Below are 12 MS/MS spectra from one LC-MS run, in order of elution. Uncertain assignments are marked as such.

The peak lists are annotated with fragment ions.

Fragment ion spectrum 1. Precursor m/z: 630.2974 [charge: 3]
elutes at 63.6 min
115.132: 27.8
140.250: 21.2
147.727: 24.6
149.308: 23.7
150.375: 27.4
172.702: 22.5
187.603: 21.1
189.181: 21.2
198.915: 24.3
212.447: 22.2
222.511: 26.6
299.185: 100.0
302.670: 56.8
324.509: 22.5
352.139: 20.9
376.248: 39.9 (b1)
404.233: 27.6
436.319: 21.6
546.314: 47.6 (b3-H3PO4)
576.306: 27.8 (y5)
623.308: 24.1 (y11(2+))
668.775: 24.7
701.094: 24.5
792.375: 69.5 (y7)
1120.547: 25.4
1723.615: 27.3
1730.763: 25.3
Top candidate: [+304.2071]-AST[+79.9663]PEVQSEQSSVR
Confidence: 0.80
Alternative assignments: [+304.2071]-AS[+79.9663]TPEVQSEQSSVR (0.10)
Source protein: Sperm acrosome membrane-associated protein 1 (SPACA1, Q9HBV2)
Species: Homo sapiens
Precursor neutral mass: 1887.870 Da

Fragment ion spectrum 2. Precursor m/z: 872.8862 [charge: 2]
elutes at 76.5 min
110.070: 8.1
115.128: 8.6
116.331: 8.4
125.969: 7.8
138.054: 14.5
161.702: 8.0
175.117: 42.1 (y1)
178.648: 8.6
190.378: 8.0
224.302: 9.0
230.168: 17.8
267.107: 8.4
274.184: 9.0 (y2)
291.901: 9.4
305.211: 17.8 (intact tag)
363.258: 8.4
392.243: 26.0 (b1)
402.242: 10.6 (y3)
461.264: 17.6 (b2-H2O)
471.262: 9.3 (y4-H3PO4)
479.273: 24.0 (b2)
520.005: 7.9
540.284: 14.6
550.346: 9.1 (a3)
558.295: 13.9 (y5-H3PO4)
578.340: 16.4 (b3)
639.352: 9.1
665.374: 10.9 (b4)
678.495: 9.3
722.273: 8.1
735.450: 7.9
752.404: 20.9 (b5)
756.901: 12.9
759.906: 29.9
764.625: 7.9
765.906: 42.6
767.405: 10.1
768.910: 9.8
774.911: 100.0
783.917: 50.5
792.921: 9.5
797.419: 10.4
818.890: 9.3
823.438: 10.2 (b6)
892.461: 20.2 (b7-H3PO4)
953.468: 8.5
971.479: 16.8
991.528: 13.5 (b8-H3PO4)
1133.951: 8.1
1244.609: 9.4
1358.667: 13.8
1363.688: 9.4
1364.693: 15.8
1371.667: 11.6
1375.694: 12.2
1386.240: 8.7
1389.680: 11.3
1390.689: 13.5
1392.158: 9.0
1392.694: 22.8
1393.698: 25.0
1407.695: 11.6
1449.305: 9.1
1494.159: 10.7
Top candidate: [+304.2071]-SSVSSAS[+79.9663]VSS[+79.9663]QVR
Confidence: 0.90
Alternative assignments: [+304.2071]-SSVSSAS[+79.9663]VS[+79.9663]SQVR (0.05)
Source protein: Sperm acrosome developmental regulator (SPACDR, Q8IZ16)
Species: Homo sapiens
Precursor neutral mass: 1743.758 Da

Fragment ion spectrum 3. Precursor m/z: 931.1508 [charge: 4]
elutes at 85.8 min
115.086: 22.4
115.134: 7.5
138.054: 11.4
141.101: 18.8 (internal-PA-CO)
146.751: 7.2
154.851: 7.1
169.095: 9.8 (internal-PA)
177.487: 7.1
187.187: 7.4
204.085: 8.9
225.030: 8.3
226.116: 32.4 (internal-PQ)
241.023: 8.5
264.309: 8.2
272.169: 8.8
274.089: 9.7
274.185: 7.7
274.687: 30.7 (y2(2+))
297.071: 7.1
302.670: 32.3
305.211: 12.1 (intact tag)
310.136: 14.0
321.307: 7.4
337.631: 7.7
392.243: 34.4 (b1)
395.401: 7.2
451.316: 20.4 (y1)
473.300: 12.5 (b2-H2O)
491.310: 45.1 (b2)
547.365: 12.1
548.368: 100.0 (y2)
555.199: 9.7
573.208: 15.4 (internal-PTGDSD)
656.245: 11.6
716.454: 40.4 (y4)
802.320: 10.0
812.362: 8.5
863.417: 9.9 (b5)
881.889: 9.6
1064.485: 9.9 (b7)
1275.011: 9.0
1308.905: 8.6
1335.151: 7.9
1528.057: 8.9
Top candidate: [+304.2071]-SVPC[+57.0215]DSNEANEM[+15.9949]M[+15.9949]PET[+79.9663]PTGDSDPQPAPK[+304.2071]
Confidence: 0.55
Alternative assignments: [+304.2071]-SVPC[+57.0215]DSNEANEM[+15.9949]M[+15.9949]PETPTGDS[+79.9663]DPQPAPK[+304.2071] (0.20); [+304.2071]-SVPC[+57.0215]DSNEANEM[+15.9949]M[+15.9949]PETPT[+79.9663]GDSDPQPAPK[+304.2071] (0.10); [+304.2071]-SVPC[+57.0215]DS[+79.9663]NEANEM[+15.9949]M[+15.9949]PETPTGDSDPQPAPK[+304.2071] (0.05)
Source protein: Sperm protein associated with the nucleus on the X chromosome A (SPANXA1, Q9NS26)
Species: Homo sapiens
Precursor neutral mass: 3720.574 Da

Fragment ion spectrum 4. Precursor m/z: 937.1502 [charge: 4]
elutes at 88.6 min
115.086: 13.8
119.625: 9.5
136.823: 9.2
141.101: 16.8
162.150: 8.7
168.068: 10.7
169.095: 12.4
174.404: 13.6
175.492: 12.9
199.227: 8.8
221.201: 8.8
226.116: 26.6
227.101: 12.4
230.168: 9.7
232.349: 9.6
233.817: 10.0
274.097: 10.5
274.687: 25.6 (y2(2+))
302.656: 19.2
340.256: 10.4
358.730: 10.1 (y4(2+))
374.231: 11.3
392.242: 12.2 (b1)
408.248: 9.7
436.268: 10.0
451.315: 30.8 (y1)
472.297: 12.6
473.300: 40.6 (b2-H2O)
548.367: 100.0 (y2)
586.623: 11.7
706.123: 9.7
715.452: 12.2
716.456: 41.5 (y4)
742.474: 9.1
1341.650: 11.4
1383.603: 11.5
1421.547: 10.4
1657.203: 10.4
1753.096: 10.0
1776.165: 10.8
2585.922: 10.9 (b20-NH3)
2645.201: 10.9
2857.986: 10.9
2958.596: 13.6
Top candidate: [+304.2071]-SVPC[+57.0215]DS[+79.9663]NEANEM[+15.9949]M[+15.9949]PETSSGYSDPQPAPK[+304.2071]
Confidence: 0.20
Alternative assignments: [+304.2071]-SVPC[+57.0215]DSNEANEM[+15.9949]M[+15.9949]PETSSGY[+79.9663]SDPQPAPK[+304.2071] (0.10); [+304.2071]-S[+79.9663]VPC[+57.0215]DSNEANEM[+15.9949]M[+15.9949]PETSSGYSDPQPAPK[+304.2071] (0.10); [+304.2071]-SVPC[+57.0215]DSNEANEM[+15.9949]M[+15.9949]PETSSGYS[+79.9663]DPQPAPK[+304.2071] (0.05)
Precursor neutral mass: 3744.572 Da

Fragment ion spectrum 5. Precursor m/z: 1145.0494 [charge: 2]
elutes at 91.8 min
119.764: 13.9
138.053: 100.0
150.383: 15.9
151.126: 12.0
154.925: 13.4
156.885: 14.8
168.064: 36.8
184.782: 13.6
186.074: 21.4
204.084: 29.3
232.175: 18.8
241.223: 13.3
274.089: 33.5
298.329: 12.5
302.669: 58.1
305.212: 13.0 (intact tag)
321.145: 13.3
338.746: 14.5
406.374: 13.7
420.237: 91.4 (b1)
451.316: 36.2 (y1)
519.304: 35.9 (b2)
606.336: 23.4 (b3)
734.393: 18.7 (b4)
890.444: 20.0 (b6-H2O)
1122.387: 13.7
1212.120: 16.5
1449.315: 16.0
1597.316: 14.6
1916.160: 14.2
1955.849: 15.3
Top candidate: [+304.2071]-DVSQSSIYS[+79.9663]QTEEK[+304.2071]
Confidence: 0.25
Alternative assignments: [+304.2071]-DVSQSSIYSQT[+79.9663]EEK[+304.2071] (0.20); [+304.2071]-DVSQSS[+79.9663]IYSQTEEK[+304.2071] (0.20); [+304.2071]-DVSQS[+79.9663]SIYSQTEEK[+304.2071] (0.15)
Precursor neutral mass: 2288.084 Da

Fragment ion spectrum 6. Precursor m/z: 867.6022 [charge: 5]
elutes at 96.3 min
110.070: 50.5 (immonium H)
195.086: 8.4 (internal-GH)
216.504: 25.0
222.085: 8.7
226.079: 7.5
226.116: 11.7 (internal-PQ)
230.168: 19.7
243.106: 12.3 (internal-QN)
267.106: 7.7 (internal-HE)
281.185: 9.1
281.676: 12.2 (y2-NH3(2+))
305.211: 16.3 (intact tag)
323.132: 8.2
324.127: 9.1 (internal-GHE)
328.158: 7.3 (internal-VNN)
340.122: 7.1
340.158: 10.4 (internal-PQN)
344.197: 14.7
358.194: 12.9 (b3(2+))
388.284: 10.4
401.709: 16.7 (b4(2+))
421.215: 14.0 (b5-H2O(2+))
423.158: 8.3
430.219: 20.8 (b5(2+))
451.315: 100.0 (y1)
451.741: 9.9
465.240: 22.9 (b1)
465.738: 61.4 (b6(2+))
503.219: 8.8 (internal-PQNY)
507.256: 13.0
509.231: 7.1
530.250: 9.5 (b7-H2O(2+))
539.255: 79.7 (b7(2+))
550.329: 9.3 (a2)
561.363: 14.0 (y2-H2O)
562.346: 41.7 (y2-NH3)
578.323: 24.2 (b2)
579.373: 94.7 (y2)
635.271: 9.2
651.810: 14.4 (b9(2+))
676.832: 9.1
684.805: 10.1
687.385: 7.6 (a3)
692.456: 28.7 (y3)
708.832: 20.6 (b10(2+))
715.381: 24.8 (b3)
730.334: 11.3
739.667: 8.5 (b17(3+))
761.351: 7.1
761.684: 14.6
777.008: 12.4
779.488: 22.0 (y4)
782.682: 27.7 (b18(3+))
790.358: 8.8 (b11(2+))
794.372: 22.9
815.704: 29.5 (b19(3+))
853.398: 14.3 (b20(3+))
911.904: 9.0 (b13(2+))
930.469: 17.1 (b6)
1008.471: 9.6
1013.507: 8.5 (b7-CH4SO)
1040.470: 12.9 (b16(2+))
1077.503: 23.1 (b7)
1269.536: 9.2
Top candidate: [+304.2071]-C[+57.0215]IHSGAM[+15.9949]PQNYQDSLGHEVIVNNQC[+57.0215]S[+79.9663]TNSLQK[+304.2071]
Confidence: 0.50
Alternative assignments: [+304.2071]-C[+57.0215]IHSGAM[+15.9949]PQNYQDSLGHEVIVNNQC[+57.0215]ST[+79.9663]NSLQK[+304.2071] (0.40); [+304.2071]-C[+57.0215]IHSGAM[+15.9949]PQNYQDS[+79.9663]LGHEVIVNNQC[+57.0215]STNSLQK[+304.2071] (0.05)
Source protein: A-kinase anchor protein 4 (AKAP4, Q5JQC9)
Species: Homo sapiens
Precursor neutral mass: 4332.975 Da

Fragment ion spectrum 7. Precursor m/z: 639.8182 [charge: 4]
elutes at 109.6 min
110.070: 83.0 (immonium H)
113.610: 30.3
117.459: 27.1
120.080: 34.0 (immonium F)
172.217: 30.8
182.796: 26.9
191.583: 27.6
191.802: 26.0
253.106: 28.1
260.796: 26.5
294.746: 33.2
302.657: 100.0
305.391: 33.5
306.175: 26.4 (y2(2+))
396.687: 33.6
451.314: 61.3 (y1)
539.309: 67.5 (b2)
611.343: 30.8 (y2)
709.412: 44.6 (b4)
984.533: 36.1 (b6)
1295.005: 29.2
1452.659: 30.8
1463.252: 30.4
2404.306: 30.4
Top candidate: [+304.2071]-YALGFQHALS[+79.9663]PSTSTC[+57.0215]K[+304.2071]
Confidence: 0.55
Alternative assignments: [+304.2071]-YALGFQHALSPSTS[+79.9663]TC[+57.0215]K[+304.2071] (0.10); [+304.2071]-YALGFQHALSPS[+79.9663]TSTC[+57.0215]K[+304.2071] (0.10); [+304.2071]-YALGFQHALSPST[+79.9663]STC[+57.0215]K[+304.2071] (0.05)
Source protein: A-kinase anchor protein 4 (AKAP4, Q5JQC9)
Species: Homo sapiens
Precursor neutral mass: 2555.244 Da

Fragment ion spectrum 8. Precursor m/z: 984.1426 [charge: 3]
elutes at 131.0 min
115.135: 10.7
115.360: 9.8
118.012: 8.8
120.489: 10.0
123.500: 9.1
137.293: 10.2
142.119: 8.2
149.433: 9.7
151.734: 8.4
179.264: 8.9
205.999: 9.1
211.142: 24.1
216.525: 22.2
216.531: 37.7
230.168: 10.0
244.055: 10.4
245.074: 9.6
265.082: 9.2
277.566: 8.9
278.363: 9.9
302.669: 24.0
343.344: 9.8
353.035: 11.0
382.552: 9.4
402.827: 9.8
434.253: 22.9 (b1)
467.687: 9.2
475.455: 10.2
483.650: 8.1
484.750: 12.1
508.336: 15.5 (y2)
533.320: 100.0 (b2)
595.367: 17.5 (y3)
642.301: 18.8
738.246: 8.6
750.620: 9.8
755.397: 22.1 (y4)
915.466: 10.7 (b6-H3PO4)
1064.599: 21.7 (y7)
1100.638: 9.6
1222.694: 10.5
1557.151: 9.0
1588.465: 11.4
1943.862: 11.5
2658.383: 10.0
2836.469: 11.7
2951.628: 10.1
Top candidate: [+304.2071]-EVPS[+79.9663]SEAAEDVM[+15.9949]VAAPLVC[+57.0215]SGK[+304.2071]
Confidence: 0.45
Alternative assignments: [+304.2071]-EVPSS[+79.9663]EAAEDVM[+15.9949]VAAPLVC[+57.0215]SGK[+304.2071] (0.45)
Source protein: Calcium-binding tyrosine phosphorylation-regulated protein (CABYR, O75952)
Species: Homo sapiens
Precursor neutral mass: 2949.406 Da

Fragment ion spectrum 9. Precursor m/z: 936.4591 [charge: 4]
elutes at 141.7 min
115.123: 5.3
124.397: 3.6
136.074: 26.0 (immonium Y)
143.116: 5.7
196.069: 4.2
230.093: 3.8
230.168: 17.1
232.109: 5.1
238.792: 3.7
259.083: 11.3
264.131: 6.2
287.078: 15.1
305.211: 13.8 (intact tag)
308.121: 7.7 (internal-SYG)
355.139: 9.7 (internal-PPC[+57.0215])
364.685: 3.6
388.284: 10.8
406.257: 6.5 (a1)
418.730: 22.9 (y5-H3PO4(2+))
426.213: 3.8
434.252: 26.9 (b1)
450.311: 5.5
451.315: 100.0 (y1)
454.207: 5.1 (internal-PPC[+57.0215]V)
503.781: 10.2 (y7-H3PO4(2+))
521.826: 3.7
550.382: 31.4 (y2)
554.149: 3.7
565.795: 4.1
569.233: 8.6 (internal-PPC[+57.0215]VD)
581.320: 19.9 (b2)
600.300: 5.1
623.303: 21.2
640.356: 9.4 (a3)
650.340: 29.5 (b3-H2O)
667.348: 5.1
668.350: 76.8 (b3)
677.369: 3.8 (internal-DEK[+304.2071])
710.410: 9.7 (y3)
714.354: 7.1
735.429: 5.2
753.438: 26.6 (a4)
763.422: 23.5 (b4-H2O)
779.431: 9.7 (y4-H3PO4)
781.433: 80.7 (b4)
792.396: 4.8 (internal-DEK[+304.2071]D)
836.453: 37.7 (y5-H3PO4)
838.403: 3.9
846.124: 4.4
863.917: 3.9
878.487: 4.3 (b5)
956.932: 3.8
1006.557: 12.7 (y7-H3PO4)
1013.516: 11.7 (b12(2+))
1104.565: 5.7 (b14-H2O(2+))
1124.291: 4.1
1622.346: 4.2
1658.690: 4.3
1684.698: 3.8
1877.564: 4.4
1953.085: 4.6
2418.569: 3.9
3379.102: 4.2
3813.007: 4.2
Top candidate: [+304.2071]-EFSLPPC[+57.0215]VDEK[+304.2071]DVTYSYGLGS[+79.9663]C[+57.0215]VK[+304.2071]
Confidence: 0.99
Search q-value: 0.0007
Source protein: Outer dense fiber protein 1 (ODF1, Q14990)
Species: Homo sapiens
Precursor neutral mass: 3741.807 Da

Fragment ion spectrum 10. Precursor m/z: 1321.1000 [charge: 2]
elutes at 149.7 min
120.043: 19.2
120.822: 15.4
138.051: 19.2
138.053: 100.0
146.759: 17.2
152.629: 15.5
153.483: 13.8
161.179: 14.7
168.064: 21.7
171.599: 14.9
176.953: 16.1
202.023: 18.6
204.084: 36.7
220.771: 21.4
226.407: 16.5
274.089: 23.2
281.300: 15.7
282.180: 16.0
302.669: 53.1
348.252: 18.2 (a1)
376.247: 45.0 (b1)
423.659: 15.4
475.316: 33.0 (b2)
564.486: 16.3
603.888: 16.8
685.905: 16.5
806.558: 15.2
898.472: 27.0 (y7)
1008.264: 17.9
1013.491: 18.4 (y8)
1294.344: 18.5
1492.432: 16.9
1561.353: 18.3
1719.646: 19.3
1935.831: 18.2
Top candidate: [+304.2071]-AVIS[+79.9663]PDGEC[+57.0215]SIDDLSFYVNR
Confidence: 0.55
Precursor neutral mass: 2640.185 Da

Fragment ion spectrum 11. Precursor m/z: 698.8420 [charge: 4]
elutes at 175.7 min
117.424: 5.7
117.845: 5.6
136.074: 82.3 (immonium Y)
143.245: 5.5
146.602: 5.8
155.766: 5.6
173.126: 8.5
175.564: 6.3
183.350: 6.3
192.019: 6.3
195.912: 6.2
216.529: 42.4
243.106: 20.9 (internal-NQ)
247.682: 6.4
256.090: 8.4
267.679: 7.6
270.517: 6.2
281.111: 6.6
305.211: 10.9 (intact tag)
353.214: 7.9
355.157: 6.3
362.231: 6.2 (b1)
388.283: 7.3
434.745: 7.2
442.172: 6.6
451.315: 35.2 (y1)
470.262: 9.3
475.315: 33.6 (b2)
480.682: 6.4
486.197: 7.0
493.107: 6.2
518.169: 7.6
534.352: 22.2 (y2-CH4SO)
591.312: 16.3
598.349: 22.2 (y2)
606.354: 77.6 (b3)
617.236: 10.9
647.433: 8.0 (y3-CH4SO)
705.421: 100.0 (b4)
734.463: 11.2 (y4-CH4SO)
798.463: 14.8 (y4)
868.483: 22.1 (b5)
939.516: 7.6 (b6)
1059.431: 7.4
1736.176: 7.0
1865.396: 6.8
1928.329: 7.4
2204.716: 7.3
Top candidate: [+304.2071]-GLMVYANQVAS[+79.9663]DMMVSLM[+15.9949]K[+304.2071]
Confidence: 0.98
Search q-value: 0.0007
Source protein: A-kinase anchor protein 4 (AKAP4, Q5JQC9)
Species: Homo sapiens
Precursor neutral mass: 2791.339 Da

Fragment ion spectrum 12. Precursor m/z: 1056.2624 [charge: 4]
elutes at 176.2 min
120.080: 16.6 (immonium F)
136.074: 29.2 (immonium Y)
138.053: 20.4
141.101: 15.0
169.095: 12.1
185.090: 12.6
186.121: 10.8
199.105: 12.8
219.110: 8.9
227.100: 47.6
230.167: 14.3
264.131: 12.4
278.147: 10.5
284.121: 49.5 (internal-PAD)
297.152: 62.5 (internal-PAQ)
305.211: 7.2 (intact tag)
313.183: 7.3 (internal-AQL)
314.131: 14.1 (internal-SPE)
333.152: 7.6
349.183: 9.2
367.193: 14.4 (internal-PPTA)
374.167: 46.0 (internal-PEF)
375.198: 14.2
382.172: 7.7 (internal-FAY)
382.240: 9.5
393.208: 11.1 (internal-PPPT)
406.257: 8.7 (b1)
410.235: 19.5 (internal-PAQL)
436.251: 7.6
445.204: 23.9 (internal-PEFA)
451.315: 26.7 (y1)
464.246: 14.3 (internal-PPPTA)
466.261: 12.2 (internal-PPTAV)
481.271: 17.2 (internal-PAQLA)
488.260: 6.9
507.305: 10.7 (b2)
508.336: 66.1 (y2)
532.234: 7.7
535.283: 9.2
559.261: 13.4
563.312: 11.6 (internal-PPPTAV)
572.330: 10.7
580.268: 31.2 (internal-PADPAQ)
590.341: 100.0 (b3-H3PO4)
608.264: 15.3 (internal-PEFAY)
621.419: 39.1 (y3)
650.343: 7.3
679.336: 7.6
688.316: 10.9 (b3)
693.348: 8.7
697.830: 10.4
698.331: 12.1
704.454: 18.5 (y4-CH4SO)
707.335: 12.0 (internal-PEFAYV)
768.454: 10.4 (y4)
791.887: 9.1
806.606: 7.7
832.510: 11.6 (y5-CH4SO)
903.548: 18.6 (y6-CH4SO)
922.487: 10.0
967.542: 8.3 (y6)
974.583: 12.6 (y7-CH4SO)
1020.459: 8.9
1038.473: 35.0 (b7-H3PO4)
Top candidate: [+304.2071]-TTT[+79.9663]PPSS[+79.9663]PPPTAVSPEFAYVPADPAQLAAQM[+15.9949]LGK[+304.2071]
Confidence: 0.60
Alternative assignments: [+304.2071]-TTT[+79.9663]PPS[+79.9663]SPPPTAVSPEFAYVPADPAQLAAQM[+15.9949]LGK[+304.2071] (0.15); [+304.2071]-TTT[+79.9663]PPSSPPPTAVS[+79.9663]PEFAYVPADPAQLAAQM[+15.9949]LGK[+304.2071] (0.05)
Source protein: Calcium-binding tyrosine phosphorylation-regulated protein (CABYR, O75952)
Species: Homo sapiens
Precursor neutral mass: 4221.020 Da

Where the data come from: Biological source: Homo sapiens. Sonication, trypsin digestion (S-trap), TMTpro labelling with global internal standard, Fe(III)-NTA phosphopeptide enrichment, high-pH fractionation, nanoLC (180 min gradient) on Q Exactive HF-X. Proteins were cut into peptides with trypsin. Fragmentation = HCD.